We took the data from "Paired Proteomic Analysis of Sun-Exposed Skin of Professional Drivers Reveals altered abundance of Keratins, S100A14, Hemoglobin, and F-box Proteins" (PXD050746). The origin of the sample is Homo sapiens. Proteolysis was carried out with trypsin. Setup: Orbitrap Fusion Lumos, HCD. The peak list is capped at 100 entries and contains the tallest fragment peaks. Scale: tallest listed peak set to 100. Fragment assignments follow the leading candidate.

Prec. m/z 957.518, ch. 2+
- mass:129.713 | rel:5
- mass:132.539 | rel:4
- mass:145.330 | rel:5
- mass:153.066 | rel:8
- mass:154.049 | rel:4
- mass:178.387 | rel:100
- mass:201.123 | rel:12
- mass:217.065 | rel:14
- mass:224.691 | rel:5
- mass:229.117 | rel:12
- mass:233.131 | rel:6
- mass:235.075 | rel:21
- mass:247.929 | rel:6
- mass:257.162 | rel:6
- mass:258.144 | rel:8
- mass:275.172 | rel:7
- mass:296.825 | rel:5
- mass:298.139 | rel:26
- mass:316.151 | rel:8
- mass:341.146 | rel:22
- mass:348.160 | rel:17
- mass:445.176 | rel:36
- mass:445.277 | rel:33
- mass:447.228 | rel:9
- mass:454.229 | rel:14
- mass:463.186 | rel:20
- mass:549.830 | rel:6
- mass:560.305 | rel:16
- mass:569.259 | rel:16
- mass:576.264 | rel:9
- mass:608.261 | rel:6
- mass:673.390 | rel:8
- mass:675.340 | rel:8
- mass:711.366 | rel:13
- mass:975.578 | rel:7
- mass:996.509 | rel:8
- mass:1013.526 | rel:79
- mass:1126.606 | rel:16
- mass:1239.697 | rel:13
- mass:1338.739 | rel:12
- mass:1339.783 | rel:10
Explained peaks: 275.172 is y2 | 445.277 is y4 | 560.305 is y5 | 673.390 is y6 | 1013.526 is y9 | 1126.606 is y10 | 1239.697 is y11 | 229.117 is b2 | 316.151 is b3 | 463.186 is b4 | 576.264 is b5 | 675.340 is b6 | 257.162 is y2-H2O | 258.144 is y2-NH3 | 996.509 is y9-NH3 | 298.139 is b3-H2O | 445.176 is b4-H2O | 201.123 is a2 | 217.065 is internal SM(ox)-H2O | 235.075 is internal SM(ox) | 341.146 is internal PNE | 348.160 is internal LSM(ox) | 447.228 is internal SM(ox)IV | 454.229 is internal LPNE | 569.259 is internal PNEID
Rank 1: DLSM(ox)IVLLPNEIDGLQK
Probability: 99%
Other possibilities: none
Elemental formula: C84H144N20O28S
Calculated mass: 1913.0180 Da
Explained intensity: 68%